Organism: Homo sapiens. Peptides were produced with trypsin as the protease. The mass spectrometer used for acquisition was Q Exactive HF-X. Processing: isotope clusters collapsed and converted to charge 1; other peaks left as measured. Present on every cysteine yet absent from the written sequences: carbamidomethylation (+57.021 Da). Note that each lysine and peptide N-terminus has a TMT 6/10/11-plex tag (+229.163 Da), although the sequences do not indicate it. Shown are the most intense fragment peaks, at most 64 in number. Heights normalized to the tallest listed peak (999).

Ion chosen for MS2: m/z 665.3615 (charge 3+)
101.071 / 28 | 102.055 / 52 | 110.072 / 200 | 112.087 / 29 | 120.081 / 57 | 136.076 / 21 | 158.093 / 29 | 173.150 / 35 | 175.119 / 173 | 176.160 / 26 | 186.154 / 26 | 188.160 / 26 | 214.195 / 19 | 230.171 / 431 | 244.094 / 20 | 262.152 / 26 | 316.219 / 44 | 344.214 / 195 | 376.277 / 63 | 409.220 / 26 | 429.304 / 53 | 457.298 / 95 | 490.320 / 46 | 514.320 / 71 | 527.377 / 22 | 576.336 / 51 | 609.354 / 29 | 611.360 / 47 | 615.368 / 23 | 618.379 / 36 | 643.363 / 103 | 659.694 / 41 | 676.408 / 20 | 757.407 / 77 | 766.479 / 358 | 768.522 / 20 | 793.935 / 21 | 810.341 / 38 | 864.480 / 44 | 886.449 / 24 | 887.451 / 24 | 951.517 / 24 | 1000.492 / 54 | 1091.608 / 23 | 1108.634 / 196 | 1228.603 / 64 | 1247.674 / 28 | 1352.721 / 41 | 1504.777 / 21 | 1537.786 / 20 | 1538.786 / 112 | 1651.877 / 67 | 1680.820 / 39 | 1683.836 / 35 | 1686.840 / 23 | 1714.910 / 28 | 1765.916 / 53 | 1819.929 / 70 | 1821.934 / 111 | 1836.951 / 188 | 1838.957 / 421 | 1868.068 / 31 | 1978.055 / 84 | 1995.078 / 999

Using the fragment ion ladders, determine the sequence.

Neutral precursor mass: 1993.063 Da, from m/z 665.3615 at charge 3+.

Start at 19.018 (water plus a proton) and follow the y series from the C-terminus:
y1 175.119: +156.101 = R
y2 262.152: +87.033 = S
y3 409.220: +147.068 = F
y4 766.479: +357.259 = K(+229.16)
y ion 1108.634: +342.155 = an unassigned stretch
y ion 1537.786: +429.152 = an unassigned stretch
What remains between the final y ion and the whole peptide (MH+)? 456.28 = possibly A + R, or L/I + N, or Q + V, after taking off the terminal +229.16 (order not shown)

b ions, from the N-terminus, starting at a proton (1.007):
b1 344.214: +343.207 = N with the terminal +229.16
b2 457.298: +113.084 = L/I
b3 514.320: +57.022 = G
b4 643.363: +129.043 = E
b5 757.407: +114.044 = N
b6 886.449: +129.042 = E
b ion 1000.492: +114.043 = a gap consistent with N, or G + G
b ion 1228.603: +228.111 = possibly D + L/I, or E + V, or M + P (order not shown)

Together the steps give NLGENE<gap 114.043><gap 228.111>KFSR, with each open stretch written as its mass. Each L may be isoleucine.

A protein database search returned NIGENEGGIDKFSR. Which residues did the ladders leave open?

GG weighs 114.043, for the gap of 114.043.
ID weighs 228.111, for the gap of 228.111.
Peptide mass: 1993.063 Da (calculated).

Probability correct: 99%
Peak assignments: 175.119 -> y1; 262.152 -> y2; 409.220 -> y3; 766.479 -> y4; 1108.634 -> y8; 1537.786 -> y12; 344.214 -> b1; 457.298 -> b2; 514.320 -> b3; 643.363 -> b4; 757.407 -> b5; 886.449 -> b6; 1000.492 -> b8; 1228.603 -> b10; 158.093 -> y1-NH3; 864.480 -> y5-NH3; 1091.608 -> y8-NH3; 1714.910 -> b12-H2O; 316.219 -> a1; 429.304 -> a2; 615.368 -> a4; 659.694 -> prec-NH3+++; 244.094 -> EGG internal; 102.055 -> immonium E; 112.087 -> immonium R-NH3; 120.081 -> immonium F; 230.171 -> whole tag; 887.451 -> b6 13C